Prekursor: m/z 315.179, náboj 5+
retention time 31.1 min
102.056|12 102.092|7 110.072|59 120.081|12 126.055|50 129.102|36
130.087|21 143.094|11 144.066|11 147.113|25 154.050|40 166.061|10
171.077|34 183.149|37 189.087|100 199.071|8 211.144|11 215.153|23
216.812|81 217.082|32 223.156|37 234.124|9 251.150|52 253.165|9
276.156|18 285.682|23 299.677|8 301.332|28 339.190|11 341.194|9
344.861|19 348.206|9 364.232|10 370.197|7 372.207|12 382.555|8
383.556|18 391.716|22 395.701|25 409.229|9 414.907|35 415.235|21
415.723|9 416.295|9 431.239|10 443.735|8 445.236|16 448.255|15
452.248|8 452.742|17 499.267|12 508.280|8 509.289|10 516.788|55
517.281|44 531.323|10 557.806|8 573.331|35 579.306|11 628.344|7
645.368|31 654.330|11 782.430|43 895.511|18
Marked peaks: 102.056 = immonium E, 110.072 = immonium H, 129.102 = y1-H2O, 130.087 = y1-NH3, 147.113 = y1, 344.861 = y8+++, 348.206 = int(PLH), 364.232 = int(LHI), 382.555 = y9+++, 391.716 = y6++, 414.907 = y10+++, 448.255 = y7++, 508.280 = y8-NH3++, 516.788 = y8++, 573.331 = y9++, 628.344 = y5-NH3, 645.368 = y5, 782.430 = y6, 895.511 = y7
Candidate peptides:
1. ISEPLHIHQVRDK (0.99)
Modifications: none
Bonds covered: 7 of 12
Protein's organism: Mus musculus
Precursor neutral mass: 1570.859 Da
Stretches of unproven order: I1-E3, Q9-D12

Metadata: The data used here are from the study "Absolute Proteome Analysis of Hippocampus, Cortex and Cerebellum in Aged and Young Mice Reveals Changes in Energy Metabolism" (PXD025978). This one is from Mus musculus. Experimental condition: strain: C57BL/10J; extract: SDS lysate, MED FASP LysC and trypsin digest. Peptides were produced with trypsin as the protease. The measurements used Q Exactive HF as the mass spectrometer and HCD for fragmentation.